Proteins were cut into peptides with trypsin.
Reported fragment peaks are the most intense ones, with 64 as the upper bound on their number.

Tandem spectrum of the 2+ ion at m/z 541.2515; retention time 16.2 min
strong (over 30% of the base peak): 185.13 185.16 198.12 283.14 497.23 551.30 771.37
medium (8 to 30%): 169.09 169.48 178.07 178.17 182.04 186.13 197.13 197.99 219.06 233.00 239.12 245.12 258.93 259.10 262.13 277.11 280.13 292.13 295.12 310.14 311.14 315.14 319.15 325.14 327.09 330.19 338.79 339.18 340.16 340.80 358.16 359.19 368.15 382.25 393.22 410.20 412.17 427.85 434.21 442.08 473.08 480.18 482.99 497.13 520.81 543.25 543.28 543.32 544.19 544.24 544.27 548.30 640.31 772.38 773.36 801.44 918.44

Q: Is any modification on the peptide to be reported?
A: No, none to report.

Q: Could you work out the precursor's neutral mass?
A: Taking the proton mass 1.00728 off the m/z and then multiplying by 2 gives 1080.488 Da.

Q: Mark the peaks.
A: a_2 (283.14); b_2 (311.14); a_3 (340.16); b_3 (368.15); y_3 (393.22); y_5 (551.30); y_7 (771.37); y_8 (918.44)

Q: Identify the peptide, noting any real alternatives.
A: YFGYTGAFR - 99%

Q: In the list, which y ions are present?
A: y3, y5, y7 and y8.

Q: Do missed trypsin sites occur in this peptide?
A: No site was missed.

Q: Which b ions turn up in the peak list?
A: b2 and b3.

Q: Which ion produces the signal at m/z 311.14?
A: m/z 311.14 = b_2; the first 2 residues (YF), charge 1+.